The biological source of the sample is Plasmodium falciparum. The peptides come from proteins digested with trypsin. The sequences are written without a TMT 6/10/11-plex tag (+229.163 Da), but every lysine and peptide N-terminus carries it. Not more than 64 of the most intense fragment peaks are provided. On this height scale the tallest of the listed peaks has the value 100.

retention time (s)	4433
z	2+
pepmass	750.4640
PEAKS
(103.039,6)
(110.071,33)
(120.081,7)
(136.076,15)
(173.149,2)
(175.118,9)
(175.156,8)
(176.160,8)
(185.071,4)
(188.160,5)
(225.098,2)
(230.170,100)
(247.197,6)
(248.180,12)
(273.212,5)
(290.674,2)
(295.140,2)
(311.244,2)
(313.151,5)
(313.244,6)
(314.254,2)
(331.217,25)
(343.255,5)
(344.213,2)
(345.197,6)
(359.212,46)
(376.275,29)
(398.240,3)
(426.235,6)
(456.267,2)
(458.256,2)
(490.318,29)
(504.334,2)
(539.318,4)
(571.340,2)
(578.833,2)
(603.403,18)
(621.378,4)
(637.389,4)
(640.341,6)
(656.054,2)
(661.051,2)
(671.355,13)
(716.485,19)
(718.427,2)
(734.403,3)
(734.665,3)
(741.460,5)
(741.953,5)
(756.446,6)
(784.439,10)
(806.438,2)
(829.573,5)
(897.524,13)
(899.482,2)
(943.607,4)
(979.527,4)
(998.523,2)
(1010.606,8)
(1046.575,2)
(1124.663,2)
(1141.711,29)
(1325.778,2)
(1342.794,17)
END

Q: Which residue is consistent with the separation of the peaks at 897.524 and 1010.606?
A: The observed gap, 113.082, agrees with the residue mass of leucine or isoleucine (L/I), 113.084.

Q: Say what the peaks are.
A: 230.170: whole tag, 295.140: PTN-H2O internal, 313.151: PTN internal, 331.217: a1, 359.212: b1, 376.275: y1, 426.235: PTNI internal, 456.267: b2, 490.318: y2, 539.318: PTNIL internal, 603.403: y3, 671.355: b4, 716.485: y4, 741.460: precursor-H2O(2+), 741.953: precursor-NH3(2+), 756.446: a5, 784.439: b5, 829.573: y5, 897.524: b6, 943.607: y6, 1010.606: b7, 1141.711: y8

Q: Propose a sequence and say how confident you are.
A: EPTNILINK (99%)

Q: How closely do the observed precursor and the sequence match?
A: We calculate m/z 750.4635, so the error is +0.6 ppm.

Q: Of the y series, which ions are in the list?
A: y1, y2, y3, y4, y5, y6 and y8.

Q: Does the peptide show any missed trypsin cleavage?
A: No site was missed.

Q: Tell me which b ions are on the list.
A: b1, b2, b4, b5, b6 and b7.